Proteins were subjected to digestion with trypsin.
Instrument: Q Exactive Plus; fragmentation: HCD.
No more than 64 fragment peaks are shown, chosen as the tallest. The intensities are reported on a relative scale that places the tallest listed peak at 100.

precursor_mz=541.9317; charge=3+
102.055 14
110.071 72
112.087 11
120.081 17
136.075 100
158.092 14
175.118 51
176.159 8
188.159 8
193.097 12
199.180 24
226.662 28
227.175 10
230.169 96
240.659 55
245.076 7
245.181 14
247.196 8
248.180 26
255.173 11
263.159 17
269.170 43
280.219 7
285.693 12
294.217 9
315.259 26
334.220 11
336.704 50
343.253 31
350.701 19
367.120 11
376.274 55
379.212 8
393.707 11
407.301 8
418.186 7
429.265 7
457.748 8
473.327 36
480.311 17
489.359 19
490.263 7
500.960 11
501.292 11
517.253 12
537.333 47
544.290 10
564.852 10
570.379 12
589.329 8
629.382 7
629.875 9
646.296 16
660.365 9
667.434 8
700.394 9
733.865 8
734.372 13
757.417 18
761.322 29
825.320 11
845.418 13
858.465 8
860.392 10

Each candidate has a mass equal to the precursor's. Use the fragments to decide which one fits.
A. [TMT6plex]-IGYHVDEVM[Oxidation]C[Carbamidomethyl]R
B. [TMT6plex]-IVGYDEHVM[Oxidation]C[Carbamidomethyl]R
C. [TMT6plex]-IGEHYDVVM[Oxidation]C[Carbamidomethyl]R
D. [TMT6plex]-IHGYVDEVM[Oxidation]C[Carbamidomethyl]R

(D)
Ion matches (b and y): 6 for A, 2 for B, 2 for C and 10 for D.

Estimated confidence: 0.99
Explained peaks: 175.118 -> y1 +R; 825.320 -> y6; 343.253 -> b1 +[TMT6plex]-I; 480.311 -> b2 +H; 240.659 -> b2²⁺; 537.333 -> b3 +G; 269.170 -> b3²⁺; 700.394 -> b4 +Y; 350.701 -> b4²⁺; 457.748 -> b6²⁺ +VD; 158.092 -> y1-NH3; 418.186 -> y3-CH4SO; 517.253 -> y4-CH4SO; 646.296 -> y5-CH4SO; 761.322 -> y6-CH4SO; 860.392 -> y7-CH4SO; 315.259 -> a1; 102.055 -> Imm-E; 110.071 -> Imm-H; 112.087 -> Imm-R-NH3; 136.075 -> Imm-Y; 230.169 -> intact tag